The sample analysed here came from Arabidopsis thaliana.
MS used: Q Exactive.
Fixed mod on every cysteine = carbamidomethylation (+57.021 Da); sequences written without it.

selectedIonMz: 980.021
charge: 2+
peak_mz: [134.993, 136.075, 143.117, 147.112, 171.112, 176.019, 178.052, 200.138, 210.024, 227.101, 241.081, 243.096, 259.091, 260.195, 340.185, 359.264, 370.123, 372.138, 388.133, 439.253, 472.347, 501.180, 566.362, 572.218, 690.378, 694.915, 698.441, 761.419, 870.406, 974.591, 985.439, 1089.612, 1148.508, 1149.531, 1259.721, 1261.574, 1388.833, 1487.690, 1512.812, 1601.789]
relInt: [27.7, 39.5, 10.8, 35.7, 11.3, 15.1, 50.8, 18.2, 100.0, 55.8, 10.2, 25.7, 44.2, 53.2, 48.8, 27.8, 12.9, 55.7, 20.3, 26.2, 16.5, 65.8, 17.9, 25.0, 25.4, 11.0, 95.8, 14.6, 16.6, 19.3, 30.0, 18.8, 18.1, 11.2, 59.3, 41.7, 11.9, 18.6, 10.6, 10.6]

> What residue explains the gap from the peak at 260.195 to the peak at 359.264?
The residue matching the gap of 99.069 is valine (V), residue mass 99.068.

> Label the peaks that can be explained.
y1: 147.112
y2: 260.195
y3: 359.264
y4: 472.347
y6: 698.441
y8: 974.591
y9: 1089.612
y11: 1259.721
b2: 243.096
b3: 372.138
b4: 501.180
b5: 572.218
b8: 870.406
b9: 985.439
b10: 1148.508
b13: 1487.690
internal-GL-CO: 143.117
internal-GL: 171.112
internal-AK: 200.138
internal-PE: 227.101
internal-EE-H2O: 241.081
internal-EE: 259.091
internal-IPE: 340.185
internal-EEE-H2O: 370.123
internal-EEE: 388.133
internal-PEIV: 439.253
imm Y: 136.075

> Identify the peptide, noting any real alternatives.
(ac)-AEEEAKGLDYIPEIVLK (very high)